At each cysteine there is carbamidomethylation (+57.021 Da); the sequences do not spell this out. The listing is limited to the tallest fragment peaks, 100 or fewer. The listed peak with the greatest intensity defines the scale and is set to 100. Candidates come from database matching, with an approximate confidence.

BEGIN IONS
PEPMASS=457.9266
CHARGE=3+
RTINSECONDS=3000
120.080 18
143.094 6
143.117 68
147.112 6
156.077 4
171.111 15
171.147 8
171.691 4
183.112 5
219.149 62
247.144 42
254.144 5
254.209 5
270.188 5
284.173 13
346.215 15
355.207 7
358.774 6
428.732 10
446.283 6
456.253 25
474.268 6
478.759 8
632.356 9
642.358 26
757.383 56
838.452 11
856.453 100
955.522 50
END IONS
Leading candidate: GIVFVVDSVTAHK
Conf.: 0.99
Elemental formula: C63H102N16O18 | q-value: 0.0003 | Precursor neutral mass: 1370.758 Da | Residues whose order the peaks leave open: G1-I2, V3-F4, S8-V9
Ions assigned: 856.453 y8, 143.117 a2, 219.149 internal-VF-CO, 757.383 y7, 955.522 y9, 247.144 internal-VF, 642.358 y6, 456.253 y4, 120.080 Imm-F, 346.215 internal-VFV, 171.111 b2, 284.173 y2, 838.452 y8-H2O, 428.732 y8²⁺, 355.207 y3, 147.112 y1

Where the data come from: Taxonomy: Drosophila melanogaster. Sample conditions: strain: S2 cells; material: nuclear extract; extract: immunoprecipitation eluate. Peptides were generated by digestion with trypsin. Data were collected on Orbitrap Fusion Lumos.